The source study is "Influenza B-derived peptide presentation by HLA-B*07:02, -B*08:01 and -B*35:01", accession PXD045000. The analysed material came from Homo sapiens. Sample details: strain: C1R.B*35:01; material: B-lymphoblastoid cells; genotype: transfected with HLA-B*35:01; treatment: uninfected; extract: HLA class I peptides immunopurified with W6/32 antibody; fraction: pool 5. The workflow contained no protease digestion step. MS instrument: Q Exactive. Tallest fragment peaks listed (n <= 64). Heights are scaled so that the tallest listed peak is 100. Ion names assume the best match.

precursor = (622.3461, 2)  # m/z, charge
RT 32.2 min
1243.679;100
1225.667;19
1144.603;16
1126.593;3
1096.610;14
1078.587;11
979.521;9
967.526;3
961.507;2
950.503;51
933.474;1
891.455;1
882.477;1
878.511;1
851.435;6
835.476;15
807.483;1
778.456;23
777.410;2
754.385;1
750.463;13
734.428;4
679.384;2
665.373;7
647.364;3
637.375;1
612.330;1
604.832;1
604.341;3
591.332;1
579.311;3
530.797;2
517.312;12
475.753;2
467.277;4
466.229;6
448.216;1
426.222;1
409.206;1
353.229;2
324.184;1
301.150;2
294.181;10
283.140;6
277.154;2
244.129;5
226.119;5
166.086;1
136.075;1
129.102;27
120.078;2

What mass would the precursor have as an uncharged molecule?
1242.678 Da, obtained as 2 × (m/z − 1.00728).

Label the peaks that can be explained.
{"y1": 166.086, "y2": 294.181, "y3": 409.206, "y4": 466.229, "y5": 579.311, "y7": 777.410, "y8": 891.455, "y10": 1144.603, "b3": 353.229, "b4": 467.277, "b6": 665.373, "b7": 778.456, "b8": 835.476, "b9": 950.503, "b9^2": 475.753, "b10": 1078.587, "y2-NH3": 277.154, "y4-H2O": 448.216, "y10-H2O": 1126.593, "b6-H2O": 647.364, "b6-H2O^2": 324.184, "b9-NH3": 933.474, "b10-H2O^2": 530.797, "a6": 637.375, "a7": 750.463, "a8": 807.483, "precursor": 1243.679, "int DK": 244.129, "int GDK": 301.150, "int PTIGDK": 612.330, "int PRNPTI": 679.384, "immonium F": 120.078}

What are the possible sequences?
VPRNPTIGDKF - secure